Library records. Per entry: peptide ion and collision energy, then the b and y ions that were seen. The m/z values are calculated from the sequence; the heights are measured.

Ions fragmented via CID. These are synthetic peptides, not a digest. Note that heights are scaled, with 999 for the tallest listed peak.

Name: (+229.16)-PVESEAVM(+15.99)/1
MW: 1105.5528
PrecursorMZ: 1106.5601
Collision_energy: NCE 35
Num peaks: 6
426.291 50 b2
555.334 140 b3
642.366 70 b4
771.409 320 b5
842.446 599 b6
941.514 999 b7

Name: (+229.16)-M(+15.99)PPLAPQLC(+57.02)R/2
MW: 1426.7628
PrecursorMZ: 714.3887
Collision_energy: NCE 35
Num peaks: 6
377.206 333 b1
526.289 333 y9^2+
673.345 166 y5
684.395 83 b4
755.432 83 b5
1051.572 999 y9

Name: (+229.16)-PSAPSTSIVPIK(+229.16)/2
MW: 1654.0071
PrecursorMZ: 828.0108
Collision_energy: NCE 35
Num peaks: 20
376.276 220 y1
414.255 170 b2
485.292 290 b3
489.360 20 y2
585.868 50 y9^2+
586.413 999 y3
669.377 30 b5
685.481 200 y4
770.425 60 b6
798.565 40 y5
857.457 100 b7
885.597 60 y6
970.541 260 b8
986.645 30 y7
1069.609 699 b9
1073.677 20 y8
1170.729 480 y9
1241.767 50 y10
1279.746 100 b11
1328.799 20 y11

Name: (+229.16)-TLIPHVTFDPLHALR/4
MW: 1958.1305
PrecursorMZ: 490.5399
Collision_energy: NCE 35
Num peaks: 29
175.119 20 y1
248.653 140 y4^2+
288.203 40 y2
305.195 20 y5^2+
353.722 430 y6^2+
359.240 120 y3
396.252 270 b5^2+
411.235 20 y7^2+
435.907 20 y11^3+
444.302 40 b2
445.787 100 b6^2+
468.258 120 y12^3+
496.299 190 y4
534.306 30 b12^3+
535.293 100 y9^2+
557.386 300 b3
557.986 110 b13^3+
569.845 30 b8^2+
584.827 140 y10^2+
595.680 20 b14^3+
609.383 30 y5
627.358 999 b9^2+
653.357 50 y11^2+
654.439 30 b4
675.885 120 b10^2+
706.436 50 y6
732.427 120 b11^2+
791.498 20 b5
821.463 20 y7

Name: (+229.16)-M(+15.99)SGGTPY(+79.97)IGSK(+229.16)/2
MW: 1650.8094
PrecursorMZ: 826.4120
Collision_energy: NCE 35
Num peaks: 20
376.276 150 y1
377.206 140 b1
463.308 80 y2
464.238 100 b2
520.329 200 y3
521.259 160 b3
578.281 50 b4
633.413 100 y4
679.328 529 b5
776.381 999 b6
876.443 60 y5
973.496 679 y6
1019.411 30 b7
1074.543 80 y7
1131.565 40 y8
1132.495 70 b8
1188.586 60 y9
1189.516 80 b9
1275.618 100 y10
1276.548 100 b10

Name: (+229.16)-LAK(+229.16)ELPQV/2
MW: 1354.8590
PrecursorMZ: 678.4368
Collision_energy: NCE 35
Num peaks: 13
246.145 10 y2
343.198 300 y3
414.291 30 b2
450.800 639 b4^2+
456.282 30 y4
507.342 999 b5^2+
555.868 150 b6^2+
585.324 10 y5
619.897 869 b7^2+
771.549 30 b3
900.592 170 b4
942.582 40 y6
1013.619 649 y7

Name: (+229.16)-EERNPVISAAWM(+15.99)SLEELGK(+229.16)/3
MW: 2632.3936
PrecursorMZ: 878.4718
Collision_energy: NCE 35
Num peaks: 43
359.213 91 b1
376.276 318 y1
379.703 136 b4^2+
433.297 863 y2
459.279 45 y6^2+
477.764 136 b6^2+
488.255 45 b2
534.306 227 b7^2+
546.381 500 y3
577.822 91 b8^2+
613.341 318 b9^2+
648.859 590 b10^2+
669.352 45 y9^2+
675.424 590 y4
740.389 45 y11^2+
741.899 545 b11^2+
758.399 91 b4
783.905 182 y12^2+
804.466 726 y5
815.416 545 b12^2+
840.447 182 y13^2+
855.452 227 b5
858.932 363 b13^2+
915.474 363 b14^2+
917.551 272 y6
938.508 45 y15^2+
954.521 136 b6
979.996 772 b15^2+
1004.583 500 y7
1044.517 908 b16^2+
1067.605 182 b7
1073.580 91 y17^2+
1101.059 999 b17^2+
1129.570 318 b18^2+
1138.101 91 y18^2+
1151.618 182 y8
1154.637 45 b8
1225.674 136 b9
1296.711 182 b10
1337.697 91 y9
1408.734 45 y10
1482.790 45 b11
1566.803 45 y12

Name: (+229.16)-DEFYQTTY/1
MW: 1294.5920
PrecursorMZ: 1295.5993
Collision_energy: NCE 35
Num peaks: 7
474.240 210 b2
621.308 390 b3
784.371 549 b4
912.430 999 b5
951.409 40 y7
1013.478 639 b6
1114.525 509 b7

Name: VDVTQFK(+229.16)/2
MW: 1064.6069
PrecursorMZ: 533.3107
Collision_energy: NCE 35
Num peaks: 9
314.171 100 b3
376.276 799 y1
415.219 200 b4
426.263 200 y5^2+
523.344 999 y2
543.277 200 b5
651.403 450 y3
690.346 250 b6
752.450 250 y4

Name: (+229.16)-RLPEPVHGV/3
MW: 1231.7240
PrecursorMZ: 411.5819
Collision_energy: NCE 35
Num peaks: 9
175.108 80 y2
193.639 20 b1^2+
312.167 50 y3
363.229 220 b4^2+
461.290 999 b6^2+
508.288 60 y5
529.819 539 b7^2+
558.330 140 b8^2+
921.572 20 b6

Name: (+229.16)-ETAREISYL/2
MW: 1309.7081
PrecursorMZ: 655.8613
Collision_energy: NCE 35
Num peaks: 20
295.165 120 y2
344.203 160 b4^2+
359.213 180 b1
382.197 20 y3
408.724 380 b5^2+
460.260 90 b2
465.266 210 b6^2+
495.281 70 y4
508.782 340 b7^2+
531.298 150 b3
590.314 999 b8^2+
624.324 40 y5
687.399 50 b4
780.425 50 y6
816.441 50 b5
851.462 120 y7
929.525 90 b6
952.510 350 y8
1016.557 110 b7
1179.621 40 b8

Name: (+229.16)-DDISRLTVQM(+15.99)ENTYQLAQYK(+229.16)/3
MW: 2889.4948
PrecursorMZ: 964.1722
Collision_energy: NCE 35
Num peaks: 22
376.276 749 y1
460.224 500 b2
539.339 500 y2
667.398 500 y3
738.435 999 y4
767.393 250 b11^2+
824.414 500 b12^2+
851.519 749 y5
874.938 500 b13^2+
881.438 500 y12^2+
929.525 500 b6
930.972 749 y13^2+
979.577 500 y6
1020.499 749 b15^2+
1077.041 999 b16^2+
1112.559 749 b17^2+
1129.641 250 b8
1176.589 749 b18^2+
1216.146 749 y18^2+
1257.700 500 b9
1273.660 250 y19^2+
1357.731 250 y9

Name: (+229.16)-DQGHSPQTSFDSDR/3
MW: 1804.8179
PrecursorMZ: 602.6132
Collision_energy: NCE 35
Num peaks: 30
175.119 30 y1
320.140 160 y5^2+
334.172 170 b4^2+
345.197 180 b1
363.656 90 y6^2+
377.178 539 y3
414.180 10 y7^2+
426.214 50 b6^2+
473.256 40 b2
478.209 20 y8^2+
490.243 190 b7^2+
492.205 40 y4
526.736 999 y9^2+
530.277 120 b3
540.767 40 b8^2+
570.252 290 y10^2+
584.283 130 b9^2+
639.273 110 y5
657.817 20 b10^2+
667.336 210 b4
715.331 280 b11^2+
726.305 190 y6
731.321 90 y13^2+
754.368 549 b5
758.847 20 b12^2+
816.360 230 b13^2+
827.353 220 y7
955.412 40 y8
1052.464 310 y9
1139.496 40 y10